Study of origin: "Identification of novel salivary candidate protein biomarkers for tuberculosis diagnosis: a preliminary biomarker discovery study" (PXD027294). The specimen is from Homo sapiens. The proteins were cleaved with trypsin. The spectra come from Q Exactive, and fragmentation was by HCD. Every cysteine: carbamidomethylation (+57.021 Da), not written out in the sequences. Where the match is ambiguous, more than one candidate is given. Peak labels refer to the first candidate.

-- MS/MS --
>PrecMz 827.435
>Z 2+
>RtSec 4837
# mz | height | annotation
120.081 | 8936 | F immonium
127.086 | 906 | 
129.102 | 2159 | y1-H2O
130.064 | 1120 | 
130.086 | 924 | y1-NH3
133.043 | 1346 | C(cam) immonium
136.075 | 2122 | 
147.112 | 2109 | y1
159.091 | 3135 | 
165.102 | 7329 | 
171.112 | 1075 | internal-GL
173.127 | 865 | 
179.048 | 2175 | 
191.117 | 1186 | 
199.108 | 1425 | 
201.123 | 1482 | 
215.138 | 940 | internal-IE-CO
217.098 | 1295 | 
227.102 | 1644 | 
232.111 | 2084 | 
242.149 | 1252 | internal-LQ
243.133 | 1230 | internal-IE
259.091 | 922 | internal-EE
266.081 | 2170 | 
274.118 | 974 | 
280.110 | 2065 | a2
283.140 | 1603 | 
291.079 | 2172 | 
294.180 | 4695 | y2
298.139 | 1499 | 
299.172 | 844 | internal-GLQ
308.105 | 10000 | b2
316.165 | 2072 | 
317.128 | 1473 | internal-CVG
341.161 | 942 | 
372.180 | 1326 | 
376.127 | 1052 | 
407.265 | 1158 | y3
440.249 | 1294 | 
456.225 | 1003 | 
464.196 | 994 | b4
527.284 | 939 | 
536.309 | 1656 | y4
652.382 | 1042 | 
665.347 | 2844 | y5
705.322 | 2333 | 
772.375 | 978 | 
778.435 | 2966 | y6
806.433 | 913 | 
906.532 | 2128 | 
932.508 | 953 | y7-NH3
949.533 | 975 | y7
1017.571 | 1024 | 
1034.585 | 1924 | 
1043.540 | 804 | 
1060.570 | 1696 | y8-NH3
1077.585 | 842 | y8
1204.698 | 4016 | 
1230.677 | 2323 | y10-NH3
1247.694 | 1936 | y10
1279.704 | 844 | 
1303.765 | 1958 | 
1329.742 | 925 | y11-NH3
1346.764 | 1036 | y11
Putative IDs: {"FCVGLQK[+43.0058]IEEIFK": "very likely"}
Mods: carbamylation on K7 | Calculated mass: 1652.8596 Da | Intensity explained: 49% | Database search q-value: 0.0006 | From protein: Creatine kinase M-type (CKM, P06732) | Position in protein: 253-265 | Protein's organism: Homo sapiens | Precursor neutral mass: 1652.855 Da